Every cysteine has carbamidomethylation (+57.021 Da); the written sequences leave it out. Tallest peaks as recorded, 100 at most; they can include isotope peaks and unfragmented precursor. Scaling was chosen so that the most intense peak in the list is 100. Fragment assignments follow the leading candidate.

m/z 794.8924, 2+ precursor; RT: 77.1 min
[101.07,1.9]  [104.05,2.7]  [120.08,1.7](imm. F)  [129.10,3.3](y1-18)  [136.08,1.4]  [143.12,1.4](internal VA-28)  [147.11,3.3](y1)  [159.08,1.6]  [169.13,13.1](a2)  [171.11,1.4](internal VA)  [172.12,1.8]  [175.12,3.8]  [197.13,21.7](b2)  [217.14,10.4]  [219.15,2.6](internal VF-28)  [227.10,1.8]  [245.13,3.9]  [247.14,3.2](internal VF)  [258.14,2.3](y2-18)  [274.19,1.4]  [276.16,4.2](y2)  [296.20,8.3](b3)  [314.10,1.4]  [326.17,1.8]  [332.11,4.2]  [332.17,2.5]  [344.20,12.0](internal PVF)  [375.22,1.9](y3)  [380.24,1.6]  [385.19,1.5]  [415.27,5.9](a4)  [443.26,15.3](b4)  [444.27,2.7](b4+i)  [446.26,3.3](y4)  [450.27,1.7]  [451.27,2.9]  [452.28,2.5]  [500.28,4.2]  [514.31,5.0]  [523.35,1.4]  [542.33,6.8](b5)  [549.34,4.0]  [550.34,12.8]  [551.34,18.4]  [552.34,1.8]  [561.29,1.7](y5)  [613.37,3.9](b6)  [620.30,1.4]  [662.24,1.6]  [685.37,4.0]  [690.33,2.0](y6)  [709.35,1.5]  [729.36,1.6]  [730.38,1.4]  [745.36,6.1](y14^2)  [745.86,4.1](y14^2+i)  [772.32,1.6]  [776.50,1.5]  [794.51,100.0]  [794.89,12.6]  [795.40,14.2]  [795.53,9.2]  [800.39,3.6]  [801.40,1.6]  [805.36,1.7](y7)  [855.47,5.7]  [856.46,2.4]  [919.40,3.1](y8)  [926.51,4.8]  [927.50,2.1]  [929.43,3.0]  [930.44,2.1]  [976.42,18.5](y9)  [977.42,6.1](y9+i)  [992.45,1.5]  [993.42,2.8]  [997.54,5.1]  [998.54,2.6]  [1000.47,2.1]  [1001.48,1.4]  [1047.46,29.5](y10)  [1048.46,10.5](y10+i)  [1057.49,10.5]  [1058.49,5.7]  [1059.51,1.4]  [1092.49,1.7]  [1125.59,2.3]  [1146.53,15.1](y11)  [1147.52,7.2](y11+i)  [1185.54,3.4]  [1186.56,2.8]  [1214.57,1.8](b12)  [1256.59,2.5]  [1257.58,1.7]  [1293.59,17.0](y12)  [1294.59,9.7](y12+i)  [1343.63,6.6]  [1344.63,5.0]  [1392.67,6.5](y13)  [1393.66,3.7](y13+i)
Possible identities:
1. VPVFVAGNDEDAVEK - 0.99
Formula: C70H109N17O25
Intensity explained: 44%
Bonds covered: 14 of 14
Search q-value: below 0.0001
Measured neutral mass: 1587.770 Da
Residues whose order the peaks leave open: none
Likely also present: DTDMQAAGLGQPIDR [z=2] - y1 175.12, b3 332.11, y4 500.28, b6 662.24, y6 685.37, y8 855.47, y9 926.51, y10 997.54, y11 1125.59

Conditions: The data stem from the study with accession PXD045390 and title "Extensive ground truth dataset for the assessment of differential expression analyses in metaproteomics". Proteolysis: trypsin. Instrument: Orbitrap Exploris 480 (fragmentation by HCD).